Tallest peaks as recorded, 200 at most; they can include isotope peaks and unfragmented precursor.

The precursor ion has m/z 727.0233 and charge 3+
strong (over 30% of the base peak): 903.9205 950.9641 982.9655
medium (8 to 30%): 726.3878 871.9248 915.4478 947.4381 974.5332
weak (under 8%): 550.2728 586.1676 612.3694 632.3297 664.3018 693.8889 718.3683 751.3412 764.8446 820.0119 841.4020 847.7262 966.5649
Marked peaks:
- y19^2+, 982.9655
- y19-64^2+, 950.9641
- y17^2+, 903.9205
- y18^2+, 947.4381
- y17-64^2+, 871.9248
- y7, 751.3412
- y6, 664.3018
- b10, 966.5649
- y5, 550.2728
Best candidate: TIASPGRGILAM(ox)DESNATC(pam)GK
Reliability: 35%
Neutral mass: 2178.048 Da

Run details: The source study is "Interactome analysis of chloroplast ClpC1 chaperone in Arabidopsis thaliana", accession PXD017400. Sample source (organism): Arabidopsis thaliana. The sample: material: rosette leaf, StrepTactin affinity eluate. The digestion used trypsin. Spectrometer: Q Exactive.